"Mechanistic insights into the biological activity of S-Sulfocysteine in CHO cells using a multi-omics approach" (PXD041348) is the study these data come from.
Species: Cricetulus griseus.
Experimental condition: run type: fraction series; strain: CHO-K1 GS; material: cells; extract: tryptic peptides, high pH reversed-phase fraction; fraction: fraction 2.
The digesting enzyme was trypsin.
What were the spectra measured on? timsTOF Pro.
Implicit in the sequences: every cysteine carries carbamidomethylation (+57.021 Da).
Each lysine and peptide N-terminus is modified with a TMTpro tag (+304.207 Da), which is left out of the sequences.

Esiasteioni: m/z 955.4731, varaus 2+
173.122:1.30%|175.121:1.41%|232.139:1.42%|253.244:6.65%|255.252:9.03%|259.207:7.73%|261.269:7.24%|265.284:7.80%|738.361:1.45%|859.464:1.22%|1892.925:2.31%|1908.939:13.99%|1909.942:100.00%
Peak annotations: 1909.942 [parent], 738.361 [b3], 232.139 [y2], 175.121 [y1], 859.464 [y8]
Top hit: CLCPTDTVLQADGR
Reliability: 0.90
Elemental formula: C72[13C]7H133N21[15N]2O27S2 | Monoisotopic mass: 1908.9358 Da | Error: -2.2 ppm | Intensity explained: 65% | Protein: Thrombomodulin (Thbd, A0A8C2LUW1) | Position in protein: 265-278 | Observed mass: 1908.932 Da